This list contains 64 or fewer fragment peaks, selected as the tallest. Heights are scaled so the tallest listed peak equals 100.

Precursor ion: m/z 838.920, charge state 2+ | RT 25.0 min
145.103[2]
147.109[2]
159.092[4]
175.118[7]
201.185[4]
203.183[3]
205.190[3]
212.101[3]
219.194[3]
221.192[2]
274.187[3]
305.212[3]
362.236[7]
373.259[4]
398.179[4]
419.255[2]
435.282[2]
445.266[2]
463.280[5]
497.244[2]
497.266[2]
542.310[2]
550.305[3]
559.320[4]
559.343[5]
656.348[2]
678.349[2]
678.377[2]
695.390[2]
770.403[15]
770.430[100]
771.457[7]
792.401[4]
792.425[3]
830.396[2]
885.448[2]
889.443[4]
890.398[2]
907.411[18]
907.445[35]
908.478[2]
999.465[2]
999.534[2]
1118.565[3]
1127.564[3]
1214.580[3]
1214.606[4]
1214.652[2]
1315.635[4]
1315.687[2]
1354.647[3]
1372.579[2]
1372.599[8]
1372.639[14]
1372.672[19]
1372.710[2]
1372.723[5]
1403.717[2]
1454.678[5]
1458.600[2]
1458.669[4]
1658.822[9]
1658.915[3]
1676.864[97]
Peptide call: [iTRAQ8plex]-GTSQNDPNWVVR - 0.99
Modified residues: an iTRAQ 8-plex tag on the N-terminus; Bond coverage: 10 of 11; Source protein: Thrombospondin 1 (THBS1, A0ABI7YQD1); Protein positions: 969-980; Taxon: Felis catus; Measured neutral mass: 1675.825 Da; Order taken from the database: P7-N8
Interpreted peaks: 175.118: y1, 274.187: y2, 373.259: y3, 559.343: y4, 770.430: y6, 885.448: y7, 1127.564: y9, 1214.580: y10, 1315.635: y11, 362.236: b1, 463.280: b2, 550.305: b3, 678.377: b4, 792.425: b5, 907.445: b6, 542.310: y4-NH3, 656.348: y5-NH3, 445.266: b2-H2O, 889.443: b6-H2O, 890.398: b6-NH3, 435.282: a2, 1676.864: parent, 212.101: internal PN, 398.179: internal PNW, 159.092: imm. W, 305.212: whole tag

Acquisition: Sample species: Felis catus. Conditions of this sample: time: 7 days post-infection. Proteins were digested with trypsin. These spectra were measured on TripleTOF 5600.